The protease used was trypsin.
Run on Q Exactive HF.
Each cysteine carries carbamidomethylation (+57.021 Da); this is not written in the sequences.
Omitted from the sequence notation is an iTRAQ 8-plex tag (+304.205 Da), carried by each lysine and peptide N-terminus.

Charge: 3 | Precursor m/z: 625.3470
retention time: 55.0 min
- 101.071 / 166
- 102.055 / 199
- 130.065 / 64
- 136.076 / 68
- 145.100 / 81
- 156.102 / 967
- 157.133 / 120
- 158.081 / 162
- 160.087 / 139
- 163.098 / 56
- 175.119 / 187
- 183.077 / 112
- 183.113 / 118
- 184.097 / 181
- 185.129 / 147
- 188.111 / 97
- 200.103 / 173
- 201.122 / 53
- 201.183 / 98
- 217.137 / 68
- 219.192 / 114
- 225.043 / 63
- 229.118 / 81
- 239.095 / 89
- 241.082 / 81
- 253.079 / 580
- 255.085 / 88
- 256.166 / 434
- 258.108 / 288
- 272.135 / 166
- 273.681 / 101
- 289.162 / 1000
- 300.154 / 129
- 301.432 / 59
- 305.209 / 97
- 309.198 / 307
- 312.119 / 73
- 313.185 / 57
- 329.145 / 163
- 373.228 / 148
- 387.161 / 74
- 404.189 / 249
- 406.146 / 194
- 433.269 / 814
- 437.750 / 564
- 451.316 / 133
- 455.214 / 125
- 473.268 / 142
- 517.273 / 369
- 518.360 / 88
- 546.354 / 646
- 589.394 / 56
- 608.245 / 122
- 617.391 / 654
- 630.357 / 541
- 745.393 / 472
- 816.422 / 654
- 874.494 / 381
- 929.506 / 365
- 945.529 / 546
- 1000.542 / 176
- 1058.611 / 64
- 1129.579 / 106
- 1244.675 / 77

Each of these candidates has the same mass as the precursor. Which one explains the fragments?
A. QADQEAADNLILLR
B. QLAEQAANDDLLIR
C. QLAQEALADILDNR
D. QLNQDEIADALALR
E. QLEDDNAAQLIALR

(C)

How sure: 99%
Ion assignments:
immonium Q	101.07
immonium E	102.06
internal LA-CO	157.13
y1	175.12
internal LA	185.13
internal AQ	200.10
internal DI-CO	201.12
internal DI	229.12
internal ALA	256.17
internal QE	258.11
y2-NH3	272.14
y2	289.16
internal LAD	300.15
internal LAQ	313.19
internal AQE	329.15
y3-NH3	387.16
y3	404.19
b1	433.27
y4	517.27
a2	518.36
b2	546.35
a3	589.39
b3	617.39
y5	630.36
y7	816.42
b5	874.49
y8	929.51
b6	945.53
y9	1000.54
b7	1058.61
y10	1129.58
b9	1244.68